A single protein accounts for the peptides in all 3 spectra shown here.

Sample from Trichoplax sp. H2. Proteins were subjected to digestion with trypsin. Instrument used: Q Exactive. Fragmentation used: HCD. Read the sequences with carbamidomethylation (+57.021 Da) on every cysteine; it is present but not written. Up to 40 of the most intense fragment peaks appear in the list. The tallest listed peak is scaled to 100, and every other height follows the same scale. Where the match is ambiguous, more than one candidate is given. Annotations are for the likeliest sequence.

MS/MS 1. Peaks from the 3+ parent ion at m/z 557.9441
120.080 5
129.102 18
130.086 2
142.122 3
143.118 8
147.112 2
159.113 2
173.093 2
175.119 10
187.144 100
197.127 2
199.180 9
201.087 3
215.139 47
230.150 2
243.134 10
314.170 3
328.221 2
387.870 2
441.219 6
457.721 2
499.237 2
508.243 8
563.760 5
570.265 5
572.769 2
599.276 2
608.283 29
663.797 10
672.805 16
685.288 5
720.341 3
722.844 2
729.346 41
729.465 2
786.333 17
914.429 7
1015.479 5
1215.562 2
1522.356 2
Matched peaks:
  173.093 internal-EA-CO
  175.119 y1
  187.144 a2
  197.127 b2-H2O
  201.087 internal-EA
  215.139 b2
  230.150 internal-TK
  243.134 internal-LE
  314.170 internal-LEA
  328.221 b3
  441.219 y3
  457.721 y7++
  499.237 y8-H2O++
  508.243 y8++
  563.760 y9-H2O++
  570.265 y4
  572.769 y9++
  599.276 y10-H2O++
  608.283 y10++
  663.797 y11-H2O++
  672.805 y11++
  685.288 y5
  720.341 y12-H2O++
  729.346 y12++
  786.333 y6
  914.429 y7
  1015.479 y8
  1215.562 y10
Top hit: TLLEAETKTDEHER [99%]

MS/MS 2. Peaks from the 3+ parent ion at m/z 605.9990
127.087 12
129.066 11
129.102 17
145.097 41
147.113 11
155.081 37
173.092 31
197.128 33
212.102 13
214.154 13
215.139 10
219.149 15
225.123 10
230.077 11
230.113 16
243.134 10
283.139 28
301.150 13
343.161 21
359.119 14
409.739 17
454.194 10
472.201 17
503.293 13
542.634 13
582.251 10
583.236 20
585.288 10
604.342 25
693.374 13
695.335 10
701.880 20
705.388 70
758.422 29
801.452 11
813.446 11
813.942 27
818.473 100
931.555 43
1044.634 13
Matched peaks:
  129.102 y1-H2O
  145.097 a2
  147.113 y1
  155.081 b2-H2O
  173.092 b2
  197.128 internal-LT-H2O
  212.102 internal-TQ-H2O
  215.139 internal-LT
  225.123 internal-LE-H2O
  230.077 internal-ND
  230.113 internal-TQ
  243.134 internal-LE
  283.139 b3-H2O
  301.150 b3
  343.161 internal-NDL
  359.119 internal-END
  409.739 y7++
  472.201 internal-LEND
  503.293 y4
  604.342 y5
  701.880 y12++
  705.388 y6
  758.422 y13++
  801.452 y7-NH3
  813.446 y14-H2O++
  813.942 y14-NH3++
  818.473 y7
  931.555 y8
  1044.634 y9
Top hit: ATQLENDLILTTNNKK [99%]

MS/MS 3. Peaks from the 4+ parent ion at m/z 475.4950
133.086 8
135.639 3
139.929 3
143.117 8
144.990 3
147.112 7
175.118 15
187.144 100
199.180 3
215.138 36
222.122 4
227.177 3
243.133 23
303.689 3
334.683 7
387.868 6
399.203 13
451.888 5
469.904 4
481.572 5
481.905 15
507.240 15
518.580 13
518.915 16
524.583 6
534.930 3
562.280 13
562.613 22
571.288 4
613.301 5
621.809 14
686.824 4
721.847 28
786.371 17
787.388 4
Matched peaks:
  175.118 y1
  187.144 a2
  199.180 internal-LL-CO
  215.138 b2
  227.177 internal-LL
  243.133 internal-LE
  334.683 y5++
  399.203 y6++
  481.572 y12+++
  507.240 y8++
  524.583 y13+++
  562.280 y14+++
  562.613 y14+++ isotope
  571.288 y9++
  613.301 y10-NH3++
  621.809 y10++
  721.847 y12++
  786.371 y13++
Top hit: TLLEAETKTDEHERAR [99%]

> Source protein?
Tropomyosin (TRIADDRAFT_60383, B3S827, Trichoplax adhaerens).

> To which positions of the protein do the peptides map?
TLLEAETKTDEHER (70-83), TLLEAETKTDEHERAR (70-85), ATQLENDLILTTNNKK (148-163).

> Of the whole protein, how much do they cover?
32 of 242 amino acid residues (13%).